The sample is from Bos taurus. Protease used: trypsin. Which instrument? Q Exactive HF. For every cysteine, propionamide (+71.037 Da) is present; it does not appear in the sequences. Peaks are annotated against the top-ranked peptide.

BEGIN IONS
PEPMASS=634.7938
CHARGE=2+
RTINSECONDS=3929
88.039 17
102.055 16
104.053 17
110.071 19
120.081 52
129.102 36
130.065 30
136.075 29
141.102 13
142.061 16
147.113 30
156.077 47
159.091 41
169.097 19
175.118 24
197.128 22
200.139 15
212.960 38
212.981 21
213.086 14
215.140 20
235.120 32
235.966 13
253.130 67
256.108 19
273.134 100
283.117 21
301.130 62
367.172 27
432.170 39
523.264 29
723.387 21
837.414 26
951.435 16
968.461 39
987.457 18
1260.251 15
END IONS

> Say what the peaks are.
273.13: a2, 253.13: y2, 301.13: b2, 156.08: y1, 159.09: imm W, 968.46: y9, 432.17: b3, 235.12: y2-H2O, 523.26: y5, 367.17: y3, 837.41: y8, 283.12: b2-H2O, 110.07: imm H, 104.05: imm M, 951.44: y9-NH3

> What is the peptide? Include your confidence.
NWMNSLGVNPH
Conf.: 99%
Competing matches: none

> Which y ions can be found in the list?
y1, y2, y3, y5, y8 and y9.

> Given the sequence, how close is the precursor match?
The m/z should be 634.7957 in theory, so the error is -2.9 ppm.

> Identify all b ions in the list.
b2 and b3.